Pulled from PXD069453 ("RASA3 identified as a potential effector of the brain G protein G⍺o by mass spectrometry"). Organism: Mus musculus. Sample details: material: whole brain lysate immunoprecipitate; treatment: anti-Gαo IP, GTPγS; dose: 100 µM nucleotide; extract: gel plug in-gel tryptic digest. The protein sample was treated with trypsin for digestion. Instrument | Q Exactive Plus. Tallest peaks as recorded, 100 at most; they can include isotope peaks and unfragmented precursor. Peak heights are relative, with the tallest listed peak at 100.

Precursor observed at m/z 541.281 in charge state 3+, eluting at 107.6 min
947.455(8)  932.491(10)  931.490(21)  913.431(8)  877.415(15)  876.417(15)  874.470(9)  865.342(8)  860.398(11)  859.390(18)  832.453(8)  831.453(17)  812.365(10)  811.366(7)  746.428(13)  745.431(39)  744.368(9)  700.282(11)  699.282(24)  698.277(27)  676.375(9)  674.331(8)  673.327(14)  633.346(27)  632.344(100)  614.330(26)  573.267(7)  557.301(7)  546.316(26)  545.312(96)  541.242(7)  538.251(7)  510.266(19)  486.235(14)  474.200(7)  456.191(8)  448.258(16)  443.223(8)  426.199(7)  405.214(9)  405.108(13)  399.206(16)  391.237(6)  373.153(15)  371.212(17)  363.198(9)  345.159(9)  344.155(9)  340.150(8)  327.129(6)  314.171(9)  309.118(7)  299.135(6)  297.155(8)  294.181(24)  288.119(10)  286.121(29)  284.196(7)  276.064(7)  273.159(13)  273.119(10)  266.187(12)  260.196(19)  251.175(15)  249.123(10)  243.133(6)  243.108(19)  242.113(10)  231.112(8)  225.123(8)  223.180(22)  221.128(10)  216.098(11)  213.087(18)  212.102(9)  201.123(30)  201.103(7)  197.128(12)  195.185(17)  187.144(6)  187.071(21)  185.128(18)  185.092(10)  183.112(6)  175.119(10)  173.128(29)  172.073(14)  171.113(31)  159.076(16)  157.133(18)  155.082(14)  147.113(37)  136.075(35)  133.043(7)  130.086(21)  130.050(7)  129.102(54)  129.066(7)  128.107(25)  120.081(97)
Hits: {"VTNGAFTGEISPGMIK": "99%"}
PTMs: none | Molecular formula: C71H116N18O23S | Calculated mass: 1620.8181 Da | Intensity explained: 61% | Backbone bonds with an ion: 11 of 15 | Organism: Mus musculus | Precursor neutral mass: 1620.821 Da | Order not shown by the fragments: V1-T2, N3-A5, F6-T7
Peak labels: {"632.344": "y(6)", "120.081": "imm. F", "545.312": "y(5)", "129.102": "y(1)-H2O", "745.431": "y(7)", "147.113": "y(1)", "201.123": "b(2)", "286.121": "internal PGM", "173.128": "a(2)", "633.346": "y(6) isotope", "614.330": "y(6)-H2O", "546.316": "y(5) isotope", "130.086": "y(1)-NH3", "931.490": "y(9)", "187.071": "internal GE", "243.108": "internal NGA", "260.196": "y(2)", "859.390": "b(9)-H2O", "399.206": "internal PGMI", "159.076": "internal TG", "448.258": "y(4)", "373.153": "internal SPGM", "172.073": "internal NG", "673.327": "b(7)-H2O", "155.082": "internal PG", "273.159": "y(5)++", "746.428": "y(7) isotope", "860.398": "b(9)-H2O isotope", "216.098": "internal TN", "221.128": "internal FT-CO", "249.123": "internal FT", "185.092": "internal SP", "288.119": "internal TGE", "273.119": "internal TNG", "242.113": "internal SPG", "932.491": "y(9) isotope", "344.155": "internal TNGA", "874.470": "y(8)", "674.331": "b(7)-H2O isotope", "443.223": "b(5)", "225.123": "internal EI-H2O", "231.112": "internal FT-H2O", "297.155": "b(3)-H2O", "426.199": "b(5)-NH3", "129.066": "internal GA", "573.267": "b(6)-NH3", "391.237": "y(3)", "183.112": "b(2)-H2O", "243.133": "internal EI"}